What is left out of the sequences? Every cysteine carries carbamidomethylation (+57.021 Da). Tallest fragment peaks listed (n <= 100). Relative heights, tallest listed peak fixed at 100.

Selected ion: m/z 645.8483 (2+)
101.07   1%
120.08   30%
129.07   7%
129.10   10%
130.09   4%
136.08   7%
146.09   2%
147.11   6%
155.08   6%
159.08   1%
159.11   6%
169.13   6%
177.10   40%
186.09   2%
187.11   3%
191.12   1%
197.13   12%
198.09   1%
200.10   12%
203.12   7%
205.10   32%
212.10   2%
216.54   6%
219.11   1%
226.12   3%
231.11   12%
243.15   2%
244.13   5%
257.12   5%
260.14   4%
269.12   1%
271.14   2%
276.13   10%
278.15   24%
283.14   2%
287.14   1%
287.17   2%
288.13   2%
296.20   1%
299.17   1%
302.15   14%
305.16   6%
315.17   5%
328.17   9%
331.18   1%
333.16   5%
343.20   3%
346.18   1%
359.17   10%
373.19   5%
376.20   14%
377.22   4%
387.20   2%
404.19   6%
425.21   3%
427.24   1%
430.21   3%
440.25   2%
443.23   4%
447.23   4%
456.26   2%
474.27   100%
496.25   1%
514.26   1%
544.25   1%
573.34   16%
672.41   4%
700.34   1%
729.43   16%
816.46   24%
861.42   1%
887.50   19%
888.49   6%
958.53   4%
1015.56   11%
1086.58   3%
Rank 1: GFAGAASGVVPVMK
Match probability: 0.99
Not ruled out: none
Modifications: none
Elemental formula: C58H95N15O16S
Error: +1.4 ppm
Intensity explained: 78%
Backbone bonds with an ion: 12 of 13
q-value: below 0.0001
Organism: Streptococcus mutans
Assigned peaks: 101.07 is internal AG-CO; 120.08 is imm F; 129.07 is internal AG; 129.10 is y(1)-H2O; 130.09 is y(1)-NH3; 147.11 is y(1); 159.08 is internal AS; 169.13 is internal VP-CO; 177.10 is a(2); 191.12 is internal FA-CO; 197.13 is internal VP; 200.10 is internal AGA; 205.10 is b(2); 219.11 is internal FA; 226.12 is internal SGV-H2O; 244.13 is internal SGV; 260.14 is y(2)-H2O; 271.14 is internal AGAA; 276.13 is b(3); 278.15 is y(2); 287.14 is internal GAAS; 296.20 is internal VVP; 305.16 is a(4); 315.17 is internal ASGV; 328.17 is internal PVM; 333.16 is b(4); 343.20 is internal SGVV; 376.20 is a(5); 377.22 is y(3); 404.19 is b(5); 427.24 is internal VPVM; 456.26 is y(4)-H2O; 474.27 is y(4); 544.25 is b(7)-H2O; 573.34 is y(5); 672.41 is y(6); 700.34 is b(9)-H2O; 729.43 is y(7); 816.46 is y(8); 887.50 is y(9); 958.53 is y(10); 1015.56 is y(11)

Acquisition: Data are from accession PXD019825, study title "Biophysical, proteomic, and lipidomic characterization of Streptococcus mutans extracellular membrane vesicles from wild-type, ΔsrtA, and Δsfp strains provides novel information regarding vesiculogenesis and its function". This one is from Streptococcus mutans serotype C. The sample: material: cytoplasmic membrane; medium: Terleckyj defined medium; genotype: srtA deletion. The proteins had been digested by trypsin. Instrument = Q Exactive HF.